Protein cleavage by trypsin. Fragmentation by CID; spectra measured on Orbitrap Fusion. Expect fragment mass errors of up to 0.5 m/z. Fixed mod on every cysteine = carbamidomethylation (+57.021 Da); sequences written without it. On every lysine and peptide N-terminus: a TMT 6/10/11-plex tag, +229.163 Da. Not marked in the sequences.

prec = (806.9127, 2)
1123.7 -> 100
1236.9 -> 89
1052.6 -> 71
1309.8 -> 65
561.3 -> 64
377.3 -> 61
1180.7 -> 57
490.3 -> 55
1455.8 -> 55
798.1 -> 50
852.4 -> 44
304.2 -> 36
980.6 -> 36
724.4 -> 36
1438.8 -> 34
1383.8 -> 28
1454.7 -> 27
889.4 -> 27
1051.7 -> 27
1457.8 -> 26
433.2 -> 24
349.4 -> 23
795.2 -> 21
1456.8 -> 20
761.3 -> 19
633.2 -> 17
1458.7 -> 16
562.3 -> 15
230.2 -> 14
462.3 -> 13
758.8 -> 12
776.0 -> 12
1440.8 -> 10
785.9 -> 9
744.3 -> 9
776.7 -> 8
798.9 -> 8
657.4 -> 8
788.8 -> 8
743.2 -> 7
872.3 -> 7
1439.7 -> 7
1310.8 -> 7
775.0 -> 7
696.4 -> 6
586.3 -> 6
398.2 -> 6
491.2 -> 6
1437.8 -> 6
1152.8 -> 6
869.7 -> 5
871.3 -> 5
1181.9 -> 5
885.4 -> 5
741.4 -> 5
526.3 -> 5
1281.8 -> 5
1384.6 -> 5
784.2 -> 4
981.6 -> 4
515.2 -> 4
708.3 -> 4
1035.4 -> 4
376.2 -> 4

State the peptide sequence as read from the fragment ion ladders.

Converting the precursor at m/z 806.9127 (2+) to neutral mass gives 1611.811 Da.

y series (read from the C-terminus; start 19.018, water plus a proton):
y2 304.2: +285.2 = a gap that fits E + R, or V + W (order open)
y3 433.2: +129.0 = E
y5 633.2: +200.0 = a gap that fits A + E, or L/I + S, or T + V (order open)
y6 761.3: +128.1 = Q
y7 889.4: +128.1 = Q
y8 1052.6: +163.2 = Y
y9 1123.7: +71.1 = A
y10 1236.9: +113.2 = L/I
Spacing between the final y ion and MH+: 375.9 = F with the terminal +229.16

b ions in order from the N-terminus, measured from a proton (1.007):
b1 377.3: +376.3 = F with the terminal +229.16
b2 490.3: +113.0 = L/I
b3 561.3: +71.0 = A
b4 724.4: +163.1 = Y
b5 852.4: +128.0 = Q
b6 980.6: +128.2 = Q
b7 1051.7: +71.1 = A
b8 1180.7: +129.0 = E
b9 1309.8: +129.1 = E
b10 1438.8: +129.0 = E
The last b ion falls 156.0 short of MH+ minus water, which corresponds to R

The matched peptide reads FLAYQQAEEER and has a calculated mass of 1611.810 Da. The mass differences alone cannot distinguish L from I.

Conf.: 99%
Ions assigned: 304.2 y2, 349.4 a1, 377.3 b1, 433.2 y3, 462.3 a2, 490.3 b2, 491.2 b2 isotope, 561.3 b3, 633.2 y5, 696.4 a4, 724.4 b4, 744.3 y6-NH3, 761.3 y6, 798.1 prec-H2O^2, 852.4 b5, 872.3 y7-NH3, 889.4 y7, 980.6 b6, 981.6 b6 isotope, 1035.4 y8-NH3, 1051.7 b7, 1052.6 y8, 1123.7 y9, 1152.8 a8, 1180.7 b8, 1181.9 b8 isotope, 1236.9 y10, 1281.8 a9, 1309.8 b9, 1310.8 b9 isotope, 1438.8 b10, 1439.7 b10 isotope